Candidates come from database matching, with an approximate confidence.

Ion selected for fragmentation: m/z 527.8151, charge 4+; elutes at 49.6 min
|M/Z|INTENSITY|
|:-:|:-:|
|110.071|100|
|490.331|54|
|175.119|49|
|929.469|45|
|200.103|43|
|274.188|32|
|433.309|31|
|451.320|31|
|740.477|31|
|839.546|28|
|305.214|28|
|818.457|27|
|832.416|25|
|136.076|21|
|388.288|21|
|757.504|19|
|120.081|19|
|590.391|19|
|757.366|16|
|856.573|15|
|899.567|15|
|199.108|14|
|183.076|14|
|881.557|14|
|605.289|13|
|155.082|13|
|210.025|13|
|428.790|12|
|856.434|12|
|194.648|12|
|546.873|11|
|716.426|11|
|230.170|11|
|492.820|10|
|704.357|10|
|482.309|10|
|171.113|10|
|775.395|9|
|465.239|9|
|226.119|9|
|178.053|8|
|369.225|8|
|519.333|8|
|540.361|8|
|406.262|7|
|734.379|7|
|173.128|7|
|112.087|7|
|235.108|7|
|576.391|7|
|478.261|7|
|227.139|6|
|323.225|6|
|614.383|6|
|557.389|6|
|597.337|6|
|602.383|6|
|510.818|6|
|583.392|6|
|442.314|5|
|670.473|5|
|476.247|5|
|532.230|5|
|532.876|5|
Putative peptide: (+304.21)-KK(+304.21)NLSPGAVESDVR - medium; alternatively K(+304.21)K(+304.21)NLSPGAVESDVR - very low
These differ only in where the modification sits.
Protein's organism: Mus musculus
Precursor neutral mass: 2107.231 Da
Identified fragments (first sequence):
m/z 112.087: imm R-NH3
m/z 175.119: y1
m/z 226.119: internal PGA
m/z 274.188: y2
m/z 305.214: whole tag
m/z 433.309: b1
m/z 465.239: y9^2
m/z 476.247: y4
m/z 490.331: b3^2
m/z 546.873: b4^2
m/z 590.391: b5^2
m/z 605.289: y5
m/z 704.357: y6
m/z 775.395: y7
m/z 832.416: y8
m/z 929.469: y9

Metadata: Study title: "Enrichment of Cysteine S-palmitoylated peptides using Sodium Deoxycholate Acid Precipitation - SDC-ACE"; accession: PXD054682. The study's record names Acyrthosiphon pisum and Mus musculus. The sample: material: tissue membrane protein fraction (pooled TMT mix of six tissues); tmt channels: kidney, heart, brain, liver, brown adipose tissue, white adipose tissue (2 replicates each), tissue mixture; extract: SDC-ACE enriched de-palmitoylated peptides; method: TMTpro labelling, high pH RP fractionation, Orbitrap Exploris 480, HCD; fraction: high pH fraction 05. Enzyme used for proteolysis: trypsin. Ion dissociation was performed by HCD.